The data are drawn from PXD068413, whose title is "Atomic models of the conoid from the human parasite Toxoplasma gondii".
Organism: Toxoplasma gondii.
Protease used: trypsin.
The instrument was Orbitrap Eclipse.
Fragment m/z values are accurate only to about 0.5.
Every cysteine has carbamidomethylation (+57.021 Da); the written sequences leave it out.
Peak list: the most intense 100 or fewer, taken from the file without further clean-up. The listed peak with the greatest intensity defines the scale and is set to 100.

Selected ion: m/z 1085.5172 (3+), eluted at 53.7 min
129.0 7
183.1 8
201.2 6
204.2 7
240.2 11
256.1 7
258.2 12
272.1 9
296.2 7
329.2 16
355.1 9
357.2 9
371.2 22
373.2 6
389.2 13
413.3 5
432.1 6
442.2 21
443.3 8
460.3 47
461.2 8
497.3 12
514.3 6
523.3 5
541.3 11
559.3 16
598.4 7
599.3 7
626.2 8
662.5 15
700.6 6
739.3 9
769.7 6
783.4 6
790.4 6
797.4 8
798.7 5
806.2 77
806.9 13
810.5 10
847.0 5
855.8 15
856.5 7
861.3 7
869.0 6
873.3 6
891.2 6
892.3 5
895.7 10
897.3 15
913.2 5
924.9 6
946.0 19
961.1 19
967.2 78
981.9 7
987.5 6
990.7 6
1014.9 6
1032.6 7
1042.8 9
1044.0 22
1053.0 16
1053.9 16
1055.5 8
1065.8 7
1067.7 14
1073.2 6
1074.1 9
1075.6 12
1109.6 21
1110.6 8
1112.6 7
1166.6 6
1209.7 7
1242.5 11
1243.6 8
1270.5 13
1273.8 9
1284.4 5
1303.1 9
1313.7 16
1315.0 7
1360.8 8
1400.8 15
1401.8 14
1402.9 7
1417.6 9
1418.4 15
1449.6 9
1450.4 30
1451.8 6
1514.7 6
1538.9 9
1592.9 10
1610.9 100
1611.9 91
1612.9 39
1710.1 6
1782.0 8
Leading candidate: LSGVPPTPESGSSGPN(+0.98)GAGEDSPSVEAKPTM(+15.99)LGK (tentative)
Interpreted peaks:
| m/z | ion |
|---|---|
| 204.2 | y2 +GK |
| 662.5 | y6 |
| 790.4 | y7 +K |
| 861.3 | y8 +A |
| 1273.8 | y12 |
| 1360.8 | y13 +S |
| 895.7 | y18^2 |
| 1449.6 | y30^2 |
| 967.2 | y30^3 |
| 201.2 | b2 +LS |
| 258.2 | b3 +G |
| 357.2 | b4 +V |
| 1109.6 | b12 |
| 797.4 | b18^2 |
| 129.0 | y1-18 |
| 183.1 | b2-18 |
| 240.2 | b3-18 |
| 329.2 | a4 |
| 1110.6 | b12 M+1 |